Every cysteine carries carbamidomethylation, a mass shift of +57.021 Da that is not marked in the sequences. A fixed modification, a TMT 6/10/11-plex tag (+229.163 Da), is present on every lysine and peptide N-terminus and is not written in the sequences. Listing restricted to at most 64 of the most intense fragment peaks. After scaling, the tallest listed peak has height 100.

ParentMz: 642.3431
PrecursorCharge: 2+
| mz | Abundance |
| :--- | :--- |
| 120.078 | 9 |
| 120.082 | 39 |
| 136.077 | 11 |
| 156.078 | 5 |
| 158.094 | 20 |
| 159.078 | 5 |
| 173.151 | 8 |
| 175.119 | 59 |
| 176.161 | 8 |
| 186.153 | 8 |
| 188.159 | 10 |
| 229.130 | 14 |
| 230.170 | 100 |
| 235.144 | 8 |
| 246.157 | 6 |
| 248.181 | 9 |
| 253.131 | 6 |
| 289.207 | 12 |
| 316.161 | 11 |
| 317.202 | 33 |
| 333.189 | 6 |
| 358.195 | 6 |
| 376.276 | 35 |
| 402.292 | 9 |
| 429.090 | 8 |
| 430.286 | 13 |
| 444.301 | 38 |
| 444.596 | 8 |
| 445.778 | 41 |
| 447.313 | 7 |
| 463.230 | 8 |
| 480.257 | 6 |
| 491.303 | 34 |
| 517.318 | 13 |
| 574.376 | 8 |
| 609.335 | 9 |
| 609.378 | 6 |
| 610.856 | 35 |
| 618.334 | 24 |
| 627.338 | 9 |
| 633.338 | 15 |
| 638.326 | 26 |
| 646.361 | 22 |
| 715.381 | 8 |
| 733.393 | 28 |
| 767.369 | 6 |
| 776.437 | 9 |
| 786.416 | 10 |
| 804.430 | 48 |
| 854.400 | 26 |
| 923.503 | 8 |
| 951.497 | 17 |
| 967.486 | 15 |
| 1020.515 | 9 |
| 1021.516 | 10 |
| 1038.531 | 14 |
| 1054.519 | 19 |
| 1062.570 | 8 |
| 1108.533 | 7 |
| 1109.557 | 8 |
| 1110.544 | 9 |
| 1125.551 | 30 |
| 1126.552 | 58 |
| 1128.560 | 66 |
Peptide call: SISESAFSAR
How sure: 99%
Mods: only the fixed ones | Matched intensity: 53% | Bond coverage: 9 of 9 | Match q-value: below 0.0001 | Precursor neutral mass: 1282.672 Da | Stretches of unproven order: none
Annotated peaks: {"120.082": "immonium F", "158.094": "y1-NH3", "159.078": "SA internal", "175.119": "y1", "229.130": "y2-NH3", "230.170": "cleaved tag", "246.157": "y2", "289.207": "a1", "316.161": "y3-NH3", "317.202": "b1", "333.189": "y3", "402.292": "a2", "430.286": "b2", "463.230": "y4-NH3", "480.257": "y4", "517.318": "b3", "633.338": "precursor-H2O++", "638.326": "y6", "646.361": "b4", "715.381": "b5-H2O", "733.393": "b5", "767.369": "y7", "776.437": "a6", "786.416": "b6-H2O", "804.430": "b6", "854.400": "y8", "923.503": "a7", "951.497": "b7", "967.486": "y9", "1020.515": "b8-H2O", "1021.516": "b8-H2O isotope", "1038.531": "b8"}

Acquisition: organism=Rattus norvegicus. RIPA lysis, TCEP reduction, iodoacetamide alkylation, methanol/chloroform precipitation, trypsin/LysC digestion, TMT10plex labelling and pooling, TiO2 phosphopeptide enrichment; nano RP-LC MS/MS on an LTQ Orbitrap Elite with C18 PepMap columns. The sample: strain: INS-1E; material: cell lysate; medium: Krebs-Ringer bicarbonate HEPES buffer; multiplexed conditions: high glucose 16.7 mM and low glucose 2.5 mM at 5, 30 and 60 min. The peptides result from digestion with trypsin. These spectra were measured on LTQ Orbitrap Elite.